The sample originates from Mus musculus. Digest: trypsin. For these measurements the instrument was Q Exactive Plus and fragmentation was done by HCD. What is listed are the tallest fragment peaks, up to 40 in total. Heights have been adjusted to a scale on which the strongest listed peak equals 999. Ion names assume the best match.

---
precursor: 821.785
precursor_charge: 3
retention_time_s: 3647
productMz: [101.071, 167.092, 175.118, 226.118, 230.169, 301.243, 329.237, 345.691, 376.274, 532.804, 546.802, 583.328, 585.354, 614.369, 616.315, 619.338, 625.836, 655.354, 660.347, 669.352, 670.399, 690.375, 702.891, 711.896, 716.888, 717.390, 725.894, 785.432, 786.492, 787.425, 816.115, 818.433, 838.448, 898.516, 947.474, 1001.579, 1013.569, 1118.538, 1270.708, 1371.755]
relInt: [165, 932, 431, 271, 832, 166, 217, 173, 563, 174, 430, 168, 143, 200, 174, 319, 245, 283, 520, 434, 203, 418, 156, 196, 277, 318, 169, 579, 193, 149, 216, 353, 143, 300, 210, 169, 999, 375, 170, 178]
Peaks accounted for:
  101.071 Q immonium
  175.118 y1
  226.118 int PQ
  230.169 intact tag
  301.243 a1
  329.237 b1
  546.802 b7(2+)
  585.354 b3
  625.836 b9(2+)
  660.347 b10-H2O(2+)
  669.352 b10(2+)
  716.888 b11-H2O(2+)
  717.390 b11-H2O(2+) isotope
  725.894 b11(2+)
  785.432 b5
  816.115 parent-NH3(3+)
  838.448 b13(2+)
  898.516 b6
  1013.569 y9
  1270.708 y12
  1371.755 y13
Candidate peptides: {"(+229.16)-VQQAELH(+57.02)TGSLPQIQSTALR": 0.75}
Measured neutral mass: 2462.333 Da